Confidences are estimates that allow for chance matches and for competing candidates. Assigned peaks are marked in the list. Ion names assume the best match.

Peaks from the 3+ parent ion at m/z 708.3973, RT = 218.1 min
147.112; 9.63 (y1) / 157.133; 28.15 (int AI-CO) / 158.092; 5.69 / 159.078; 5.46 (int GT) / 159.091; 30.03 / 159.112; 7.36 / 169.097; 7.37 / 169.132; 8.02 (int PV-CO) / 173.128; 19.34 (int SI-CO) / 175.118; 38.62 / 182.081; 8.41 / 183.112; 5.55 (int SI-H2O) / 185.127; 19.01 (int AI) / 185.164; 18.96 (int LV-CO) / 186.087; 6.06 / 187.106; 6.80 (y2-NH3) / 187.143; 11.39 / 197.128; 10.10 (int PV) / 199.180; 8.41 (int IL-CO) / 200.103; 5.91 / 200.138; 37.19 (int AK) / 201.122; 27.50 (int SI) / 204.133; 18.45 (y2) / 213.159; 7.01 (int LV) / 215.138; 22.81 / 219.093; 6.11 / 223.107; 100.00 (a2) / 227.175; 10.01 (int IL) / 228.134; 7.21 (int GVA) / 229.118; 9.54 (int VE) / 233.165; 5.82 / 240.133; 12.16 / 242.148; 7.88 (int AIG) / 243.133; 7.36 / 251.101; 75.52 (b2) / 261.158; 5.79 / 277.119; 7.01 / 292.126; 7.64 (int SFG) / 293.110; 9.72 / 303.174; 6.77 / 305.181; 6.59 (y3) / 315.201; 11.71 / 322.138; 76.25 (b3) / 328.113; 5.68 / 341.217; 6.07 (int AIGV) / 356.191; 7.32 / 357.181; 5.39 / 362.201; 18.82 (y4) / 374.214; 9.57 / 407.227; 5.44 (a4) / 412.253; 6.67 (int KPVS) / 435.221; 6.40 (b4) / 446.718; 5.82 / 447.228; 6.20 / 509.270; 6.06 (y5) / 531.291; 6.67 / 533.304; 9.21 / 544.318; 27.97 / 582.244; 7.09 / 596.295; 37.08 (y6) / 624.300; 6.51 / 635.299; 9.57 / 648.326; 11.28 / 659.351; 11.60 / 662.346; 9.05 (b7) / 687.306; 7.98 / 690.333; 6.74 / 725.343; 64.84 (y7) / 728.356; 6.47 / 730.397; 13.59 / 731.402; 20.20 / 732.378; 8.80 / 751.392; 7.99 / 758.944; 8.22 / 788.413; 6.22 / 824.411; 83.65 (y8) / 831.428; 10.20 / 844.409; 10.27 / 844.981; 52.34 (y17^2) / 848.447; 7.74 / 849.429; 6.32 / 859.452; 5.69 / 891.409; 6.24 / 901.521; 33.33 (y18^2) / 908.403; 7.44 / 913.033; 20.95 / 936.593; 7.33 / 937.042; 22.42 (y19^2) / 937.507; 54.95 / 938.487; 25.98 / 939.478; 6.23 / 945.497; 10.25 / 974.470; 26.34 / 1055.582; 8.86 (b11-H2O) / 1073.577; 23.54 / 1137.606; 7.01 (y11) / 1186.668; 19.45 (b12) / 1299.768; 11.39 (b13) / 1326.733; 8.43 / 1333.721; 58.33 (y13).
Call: SYAIGVAKPVSILVESFGTGK
Match confidence: high
Mods: none
Molecular formula: C98H159N23O29
Explained intensity: 60%
Observed mass: 2122.170 Da
Peptide ends: one end was not made by the enzyme

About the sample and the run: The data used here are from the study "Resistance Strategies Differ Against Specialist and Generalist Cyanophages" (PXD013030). The enzyme used for digestion was trypsin. Measured on Q Exactive (HCD).